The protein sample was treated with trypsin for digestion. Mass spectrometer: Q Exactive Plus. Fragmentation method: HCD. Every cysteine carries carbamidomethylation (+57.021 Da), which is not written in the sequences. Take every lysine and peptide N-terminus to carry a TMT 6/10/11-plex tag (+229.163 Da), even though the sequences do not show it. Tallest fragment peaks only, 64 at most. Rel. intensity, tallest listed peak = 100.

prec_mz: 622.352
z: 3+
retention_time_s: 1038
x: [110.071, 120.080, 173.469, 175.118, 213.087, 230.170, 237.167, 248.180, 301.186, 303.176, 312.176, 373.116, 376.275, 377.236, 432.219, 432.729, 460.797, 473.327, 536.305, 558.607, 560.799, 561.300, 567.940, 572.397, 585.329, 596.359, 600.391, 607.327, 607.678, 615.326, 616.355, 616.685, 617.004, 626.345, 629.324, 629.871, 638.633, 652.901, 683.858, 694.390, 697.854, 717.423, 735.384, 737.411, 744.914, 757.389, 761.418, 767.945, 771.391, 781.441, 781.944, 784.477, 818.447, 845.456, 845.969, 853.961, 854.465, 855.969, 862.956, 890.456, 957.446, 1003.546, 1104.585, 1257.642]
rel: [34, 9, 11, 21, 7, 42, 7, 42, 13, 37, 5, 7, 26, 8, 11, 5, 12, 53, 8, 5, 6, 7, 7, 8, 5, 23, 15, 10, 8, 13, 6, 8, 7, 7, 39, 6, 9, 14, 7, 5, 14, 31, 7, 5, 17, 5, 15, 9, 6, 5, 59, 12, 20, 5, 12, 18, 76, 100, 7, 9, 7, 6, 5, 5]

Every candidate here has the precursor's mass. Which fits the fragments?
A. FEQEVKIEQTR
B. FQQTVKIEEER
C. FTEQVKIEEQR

C, that is, FTEQVKIEEQR. For the b and y ions, the match counts are 5 for A, 5 for B and 14 for C.

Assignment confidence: 0.99
Peak identities: y1+ 175.12, y2+ 303.18, y3+ 432.22, y8++ 629.87, y9++ 694.39, y10++ 744.91, b1+ 377.24, b3+ 607.33, b4+ 735.38, b6++ 596.36, b7++ 652.90, b8++ 717.42, b9++ 781.94, b10++ 845.97, parent-H2O+++ 616.36, parent-NH3+++ 616.69, int. KIE 600.39, imm(F) 120.08, whole tag 230.17